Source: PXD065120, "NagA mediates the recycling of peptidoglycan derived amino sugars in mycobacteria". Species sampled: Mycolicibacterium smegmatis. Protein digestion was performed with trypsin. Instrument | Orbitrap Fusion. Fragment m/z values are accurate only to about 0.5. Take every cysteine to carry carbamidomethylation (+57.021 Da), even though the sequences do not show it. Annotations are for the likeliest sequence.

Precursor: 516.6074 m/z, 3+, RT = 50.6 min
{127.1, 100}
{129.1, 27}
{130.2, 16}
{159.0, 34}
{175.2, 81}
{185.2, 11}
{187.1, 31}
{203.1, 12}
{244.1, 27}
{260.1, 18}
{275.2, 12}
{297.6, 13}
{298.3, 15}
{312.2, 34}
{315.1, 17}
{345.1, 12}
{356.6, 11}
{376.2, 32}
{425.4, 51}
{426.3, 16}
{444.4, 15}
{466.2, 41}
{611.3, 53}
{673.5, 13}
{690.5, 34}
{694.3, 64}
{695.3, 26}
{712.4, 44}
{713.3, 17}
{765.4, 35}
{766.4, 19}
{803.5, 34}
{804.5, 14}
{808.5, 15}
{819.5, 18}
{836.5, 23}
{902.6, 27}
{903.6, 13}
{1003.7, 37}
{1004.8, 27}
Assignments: y1 +R = 175.2, y2 +H = 312.2, y3 +L = 425.4, y4 +W = 611.3, y5 +T = 712.4, y5^2 = 356.6, b4 = 466.2, b6 +LD = 694.3, b7 +A = 765.4, b8 +A = 836.5, a1 = 129.1, W immonium = 159.0, y3 isotope = 426.3, b6 isotope = 695.3, y5 isotope = 713.3, b7 isotope = 766.4
Interpretation: RPPDLDAATWLHR (almost certain, 99%)
Modifications: none | Formula: C69H106N22O19 | Error: -0.1 ppm | Explained intensity: 51% | Protein: EthD domain-containing protein (MSMEI_3487, I7FEQ8) | Residues: 127-139 | Organism: Mycolicibacterium smegmatis